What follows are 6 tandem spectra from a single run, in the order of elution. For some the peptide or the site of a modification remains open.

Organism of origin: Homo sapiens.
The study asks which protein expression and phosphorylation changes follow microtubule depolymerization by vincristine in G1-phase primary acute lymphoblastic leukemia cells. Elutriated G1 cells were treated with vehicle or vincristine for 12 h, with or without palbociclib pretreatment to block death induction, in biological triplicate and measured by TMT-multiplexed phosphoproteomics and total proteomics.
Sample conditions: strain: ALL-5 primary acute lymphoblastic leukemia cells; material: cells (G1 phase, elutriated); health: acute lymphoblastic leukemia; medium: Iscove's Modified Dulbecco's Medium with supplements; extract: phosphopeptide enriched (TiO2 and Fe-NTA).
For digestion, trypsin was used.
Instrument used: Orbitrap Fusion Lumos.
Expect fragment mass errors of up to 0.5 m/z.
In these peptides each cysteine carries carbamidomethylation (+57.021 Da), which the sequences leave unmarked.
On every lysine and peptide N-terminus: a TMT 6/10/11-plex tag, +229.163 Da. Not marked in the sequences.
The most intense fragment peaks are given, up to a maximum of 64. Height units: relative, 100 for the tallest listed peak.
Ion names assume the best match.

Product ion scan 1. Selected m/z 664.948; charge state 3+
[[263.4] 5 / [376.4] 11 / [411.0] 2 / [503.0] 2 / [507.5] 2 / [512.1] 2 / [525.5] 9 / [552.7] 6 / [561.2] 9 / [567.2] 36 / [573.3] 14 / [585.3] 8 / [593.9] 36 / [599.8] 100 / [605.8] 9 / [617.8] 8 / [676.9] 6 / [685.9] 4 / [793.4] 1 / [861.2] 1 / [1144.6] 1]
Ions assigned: y4(2+) = 263.4, b4(2+) = 376.4, y4 = 525.5, b9-H3PO4(2+) = 685.9, y6 = 793.4, y9-H3PO4 = 1144.6
Top hit: IRHDS(+79.97)S(+79.97)DTS(+79.97)PPRR [outside chance, 35%] / IRHDS(+79.97)SDT(+79.97)S(+79.97)PPRR [outside chance, 25%] / IRHDSS(+79.97)DT(+79.97)S(+79.97)PPRR [outside chance, 20%]
The peaks do not settle the modification site.
Protein match: BUD13 homolog (BUD13, Q9BRD0)
Protein positions: 180-192

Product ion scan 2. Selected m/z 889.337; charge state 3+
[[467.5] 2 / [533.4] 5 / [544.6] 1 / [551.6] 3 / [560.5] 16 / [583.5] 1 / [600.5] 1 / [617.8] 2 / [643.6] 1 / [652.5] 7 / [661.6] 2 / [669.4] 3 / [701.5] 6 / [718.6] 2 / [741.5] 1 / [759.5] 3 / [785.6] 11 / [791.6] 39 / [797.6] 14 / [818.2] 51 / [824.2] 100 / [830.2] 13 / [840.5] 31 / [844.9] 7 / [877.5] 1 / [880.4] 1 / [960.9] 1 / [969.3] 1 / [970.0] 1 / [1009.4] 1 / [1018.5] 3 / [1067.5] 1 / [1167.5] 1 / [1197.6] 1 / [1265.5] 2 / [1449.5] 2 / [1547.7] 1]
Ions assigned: y8(2+) = 467.5, y5 = 533.4, y10(2+) = 560.5, y12-H3PO4(2+) = 652.5, y12(2+) = 701.5, b13-H3PO4(2+) = 818.2, b4-H2O = 830.2, b16-H3PO4(2+) = 1018.5, b9-H3PO4 = 1167.5, b9 = 1265.5, b11-H3PO4 = 1449.5
Top hit: RQS(+79.97)S(+79.97)SSAGDS(+79.97)DGEREDSAAER [outside chance, 15%] / RQS(+79.97)SS(+79.97)SAGDS(+79.97)DGEREDSAAER [outside chance, 15%] / RQS(+79.97)SSS(+79.97)AGDS(+79.97)DGEREDSAAER [outside chance, 10%] / RQSS(+79.97)S(+79.97)SAGDS(+79.97)DGEREDSAAER [outside chance, 10%]
The peaks do not settle the modification site.

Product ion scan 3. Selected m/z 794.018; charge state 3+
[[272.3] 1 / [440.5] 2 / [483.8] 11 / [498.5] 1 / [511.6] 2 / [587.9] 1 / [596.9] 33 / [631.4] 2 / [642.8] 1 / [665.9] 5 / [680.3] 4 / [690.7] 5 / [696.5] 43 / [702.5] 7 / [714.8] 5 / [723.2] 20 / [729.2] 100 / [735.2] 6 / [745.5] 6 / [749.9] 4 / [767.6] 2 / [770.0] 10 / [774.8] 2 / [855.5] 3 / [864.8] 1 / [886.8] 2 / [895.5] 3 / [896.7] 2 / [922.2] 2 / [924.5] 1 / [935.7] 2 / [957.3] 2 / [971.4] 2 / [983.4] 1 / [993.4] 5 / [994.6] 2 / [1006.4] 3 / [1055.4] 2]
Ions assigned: y4 = 440.5, y7(2+) = 483.8, y5 = 511.6, y10(2+) = 680.3, y11-H3PO4(2+) = 714.8, b5-NH3 = 723.2, b6 = 855.5, b13-H3PO4(2+) = 922.2, b7-H3PO4 = 924.5, b15-H3PO4(2+) = 1006.4
Top hit: AQS(+79.97)GSDS(+79.97)S(+79.97)PEPKAPAPR [uncertain, 50%] / AQSGS(+79.97)DS(+79.97)S(+79.97)PEPKAPAPR [outside chance, 25%] / AQS(+79.97)GS(+79.97)DSS(+79.97)PEPKAPAPR [outside chance, 20%]
The peaks do not settle the modification site.
Protein match: Serine/arginine repetitive matrix protein 2 (SRRM2, Q9UQ35)
Protein positions: 1614-1630

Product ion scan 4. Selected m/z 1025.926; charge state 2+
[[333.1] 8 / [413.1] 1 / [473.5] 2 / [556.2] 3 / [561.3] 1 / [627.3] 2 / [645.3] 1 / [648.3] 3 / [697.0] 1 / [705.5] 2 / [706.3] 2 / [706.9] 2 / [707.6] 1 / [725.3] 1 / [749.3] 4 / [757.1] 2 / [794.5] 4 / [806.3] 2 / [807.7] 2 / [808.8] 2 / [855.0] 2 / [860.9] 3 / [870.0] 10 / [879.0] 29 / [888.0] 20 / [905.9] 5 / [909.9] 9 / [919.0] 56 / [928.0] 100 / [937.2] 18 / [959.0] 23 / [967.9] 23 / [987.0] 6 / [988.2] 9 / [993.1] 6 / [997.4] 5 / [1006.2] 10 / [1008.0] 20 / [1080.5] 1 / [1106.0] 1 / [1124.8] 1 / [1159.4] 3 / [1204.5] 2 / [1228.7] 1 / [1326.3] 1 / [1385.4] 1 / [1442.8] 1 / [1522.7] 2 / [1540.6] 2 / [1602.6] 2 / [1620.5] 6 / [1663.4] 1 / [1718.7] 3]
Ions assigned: y3 = 333.1, b3-H3PO4 = 556.2, y5 = 561.3, b4-H3PO4 = 627.3, y6 = 648.3, b4 = 725.3, y7 = 749.3, b5-H3PO4 = 794.5, y9-H2O = 997.4, y11 = 1159.4, b9-H3PO4 = 1204.5, b13-H3PO4 = 1620.5, b13 = 1718.7
Top hit: SRT(+79.97)AS(+79.97)GSS(+79.97)VTSLDGTR [outside chance, 25%] / SRT(+79.97)AS(+79.97)GS(+79.97)SVTSLDGTR [outside chance, 20%] / S(+79.97)RTAS(+79.97)GSS(+79.97)VTSLDGTR [outside chance, 20%] / S(+79.97)RTAS(+79.97)GS(+79.97)SVTSLDGTR [outside chance, 15%]
The peaks do not settle the modification site.

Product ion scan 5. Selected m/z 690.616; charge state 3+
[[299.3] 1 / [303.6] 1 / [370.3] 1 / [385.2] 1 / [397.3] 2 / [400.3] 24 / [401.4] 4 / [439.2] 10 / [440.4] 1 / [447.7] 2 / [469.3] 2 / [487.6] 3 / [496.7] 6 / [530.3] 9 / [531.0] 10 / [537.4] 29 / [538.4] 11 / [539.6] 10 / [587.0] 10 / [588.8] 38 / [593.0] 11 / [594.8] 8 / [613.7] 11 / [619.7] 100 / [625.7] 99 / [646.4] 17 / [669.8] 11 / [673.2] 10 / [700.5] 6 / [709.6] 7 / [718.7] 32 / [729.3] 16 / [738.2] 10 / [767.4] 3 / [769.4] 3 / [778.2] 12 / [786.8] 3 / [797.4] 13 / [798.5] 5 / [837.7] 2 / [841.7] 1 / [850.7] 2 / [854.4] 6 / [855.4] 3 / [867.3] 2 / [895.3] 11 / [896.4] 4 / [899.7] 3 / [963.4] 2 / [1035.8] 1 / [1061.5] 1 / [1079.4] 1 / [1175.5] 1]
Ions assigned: y3 = 400.3, y3 isotope = 401.4, y4-H3PO4 = 469.3, b3-H3PO4 = 537.4, b3-H3PO4 isotope = 538.4, y10(2+) = 588.8, y11(2+) = 669.8, y12(2+) = 718.7, y6 = 767.4, b12-H3PO4(2+) = 786.8, b5-H3PO4 = 797.4, b5-H3PO4 isotope = 798.5, y7 = 854.4, y7 isotope = 855.4, b5 = 895.3, b5 isotope = 896.4, b14-H3PO4(2+) = 899.7, b7 = 1079.4
Top hit: S(+79.97)AS(+79.97)PYPSHSLSS(+79.97)PQR [favoured, 75%] / S(+79.97)AS(+79.97)PYPSHSLS(+79.97)SPQR [outside chance, 15%] / S(+79.97)AS(+79.97)PYPSHS(+79.97)LSSPQR [outside chance, 5%]
The peaks do not settle the modification site.
Protein match: Zinc finger CCCH domain-containing protein 13 (ZC3H13, Q5T200)
Protein positions: 370-384

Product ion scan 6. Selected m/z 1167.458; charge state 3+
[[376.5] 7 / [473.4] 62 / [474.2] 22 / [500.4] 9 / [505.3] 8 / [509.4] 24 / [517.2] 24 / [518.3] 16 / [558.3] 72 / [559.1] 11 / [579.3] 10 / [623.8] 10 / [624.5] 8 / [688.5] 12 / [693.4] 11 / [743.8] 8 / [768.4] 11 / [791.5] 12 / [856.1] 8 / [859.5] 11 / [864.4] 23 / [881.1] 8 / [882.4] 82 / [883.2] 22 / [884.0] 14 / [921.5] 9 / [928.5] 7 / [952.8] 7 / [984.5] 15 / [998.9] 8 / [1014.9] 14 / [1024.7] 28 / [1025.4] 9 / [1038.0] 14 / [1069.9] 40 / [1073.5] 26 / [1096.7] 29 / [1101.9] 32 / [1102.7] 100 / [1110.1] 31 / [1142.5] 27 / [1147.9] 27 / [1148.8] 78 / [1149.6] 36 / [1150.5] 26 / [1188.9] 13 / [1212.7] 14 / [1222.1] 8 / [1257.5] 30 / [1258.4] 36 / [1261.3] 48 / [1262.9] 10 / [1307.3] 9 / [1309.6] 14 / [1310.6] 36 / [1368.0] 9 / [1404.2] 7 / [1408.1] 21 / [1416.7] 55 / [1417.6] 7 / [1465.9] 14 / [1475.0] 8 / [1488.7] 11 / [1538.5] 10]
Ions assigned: y1 = 376.5, y2 = 473.4, y2 isotope = 474.2, y7-H3PO4(2+) = 509.4, b3 = 517.2, y7(2+) = 558.3, y8(2+) = 623.8, y9(2+) = 688.5, y4-H3PO4 = 693.4, y11-H3PO4(2+) = 768.4, y4 = 791.5, b6-H2O = 864.4, b6 = 882.4, b6 isotope = 883.2, b14(2+) = 998.9, y15-H3PO4(2+) = 1073.5, b8 = 1142.5, y8-H3PO4 = 1148.8, y8-H3PO4 isotope = 1149.6, y17-H3PO4(2+) = 1212.7, b9 = 1257.5, y17(2+) or y18-H3PO4(2+) = 1261.3, y19(2+) = 1368.0
Top hit: DGDSYDPYDFS(+79.97)DT(+79.97)EEEMPQVHT(+79.97)PK [probable, 95%]
Modified residues: phosphorylation on S11, phosphorylation on T13 and phosphorylation on T22
Chemical formula: C136[13C]8H211N30[15N]2O61P3S
Calculated mass: 3499.3535 Da
Protein match: DNA replication licensing factor MCM3 (MCM3, P25205)
Protein positions: 701-724